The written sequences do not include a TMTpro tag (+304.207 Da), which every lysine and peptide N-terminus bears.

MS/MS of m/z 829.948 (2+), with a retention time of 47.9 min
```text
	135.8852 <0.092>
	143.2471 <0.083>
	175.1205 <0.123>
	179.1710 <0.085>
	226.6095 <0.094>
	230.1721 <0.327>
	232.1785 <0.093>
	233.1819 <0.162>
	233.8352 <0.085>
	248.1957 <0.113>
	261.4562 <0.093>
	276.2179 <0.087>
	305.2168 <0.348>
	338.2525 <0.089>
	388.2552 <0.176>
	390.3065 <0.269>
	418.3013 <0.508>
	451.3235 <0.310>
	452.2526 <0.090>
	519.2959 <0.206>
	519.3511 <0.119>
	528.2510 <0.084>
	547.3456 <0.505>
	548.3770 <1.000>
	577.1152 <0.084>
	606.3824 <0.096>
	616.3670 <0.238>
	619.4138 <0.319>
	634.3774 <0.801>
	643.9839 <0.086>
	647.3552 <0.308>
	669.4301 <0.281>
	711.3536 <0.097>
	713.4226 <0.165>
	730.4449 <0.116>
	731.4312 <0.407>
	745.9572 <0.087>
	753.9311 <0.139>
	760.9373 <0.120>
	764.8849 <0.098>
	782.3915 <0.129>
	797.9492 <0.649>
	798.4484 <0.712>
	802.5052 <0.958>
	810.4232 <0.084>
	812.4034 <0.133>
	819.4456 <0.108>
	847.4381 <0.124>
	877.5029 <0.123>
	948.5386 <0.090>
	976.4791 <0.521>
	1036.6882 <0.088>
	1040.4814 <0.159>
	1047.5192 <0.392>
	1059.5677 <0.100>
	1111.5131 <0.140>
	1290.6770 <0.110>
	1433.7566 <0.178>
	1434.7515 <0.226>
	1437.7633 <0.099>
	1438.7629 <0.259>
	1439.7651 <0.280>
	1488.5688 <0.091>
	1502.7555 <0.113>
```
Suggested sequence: M(+15.99)MQAEEAPK (prob. 95%)
Modifications: oxidation on M1 | Chemical formula: C58[13C]14H121N13[15N]4O22S2 | Monoisotopic mass: 1657.8665 Da | Explained intensity: 44% | Cleavages seen: 6 of 8 | Protein match: Calcium-transporting ATPase type 2C member 1 (Atp2c1, Q80XR2) | Taxon: Mus musculus | Observed mass: 1657.881 Da | Order not shown by the fragments: M2-Q3
Ions assigned:
mz,ion
305.2168,intact tag
451.3235,y1
452.2526,b1
519.2959,b2-CH4SO
548.3770,y2
619.4138,y3
647.3552,b3-CH4SO
711.3536,b3
730.4449,y4-H2O
731.4312,y4-NH3
782.3915,b4
797.9492,prec-CH4SO^2
798.4484,prec-CH4SO^2 13C
847.4381,b5-CH4SO
877.5029,y5
948.5386,y6
976.4791,b6-CH4SO
1040.4814,b6
1047.5192,b7-CH4SO
1059.5677,y7-NH3
1111.5131,b7

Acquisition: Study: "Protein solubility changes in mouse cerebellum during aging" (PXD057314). Sample: Mus musculus. Sample conditions: run type: fraction series; material: cerebellum; fraction: 54. Cleavage enzyme: trypsin. Acquisition details: instrument Orbitrap Exploris 480, fragmentation HCD.